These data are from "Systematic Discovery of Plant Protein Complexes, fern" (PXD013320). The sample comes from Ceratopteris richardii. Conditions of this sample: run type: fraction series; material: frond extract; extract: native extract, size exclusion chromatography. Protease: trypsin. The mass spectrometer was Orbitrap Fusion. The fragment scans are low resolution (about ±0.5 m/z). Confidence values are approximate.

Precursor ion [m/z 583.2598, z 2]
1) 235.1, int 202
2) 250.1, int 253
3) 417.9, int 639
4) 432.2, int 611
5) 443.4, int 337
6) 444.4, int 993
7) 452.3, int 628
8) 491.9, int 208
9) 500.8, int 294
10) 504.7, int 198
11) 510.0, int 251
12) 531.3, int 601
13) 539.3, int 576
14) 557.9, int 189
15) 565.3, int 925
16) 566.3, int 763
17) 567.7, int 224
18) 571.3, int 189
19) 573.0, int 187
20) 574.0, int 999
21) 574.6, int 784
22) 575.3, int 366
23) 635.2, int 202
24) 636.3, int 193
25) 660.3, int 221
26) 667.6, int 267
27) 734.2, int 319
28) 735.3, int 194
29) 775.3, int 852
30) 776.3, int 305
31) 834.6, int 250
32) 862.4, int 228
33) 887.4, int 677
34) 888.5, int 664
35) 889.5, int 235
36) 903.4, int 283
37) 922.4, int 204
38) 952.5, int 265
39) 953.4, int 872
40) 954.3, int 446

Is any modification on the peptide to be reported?
The answer is no.

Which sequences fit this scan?
DFQDEVQER (0.99)

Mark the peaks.
235.1 a2, 432.2 y3, 452.3 y7^2+, 531.3 y4, 574.0 precursor-18^2+, 635.2 b5, 660.3 y5, 734.2 b6, 735.3 b6 isotope, 775.3 y6, 776.3 y6 isotope, 862.4 b7, 903.4 y7

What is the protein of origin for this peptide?
Uncharacterized protein (KP509_14G026600, A0A8T2TAD3), residues 128 to 136.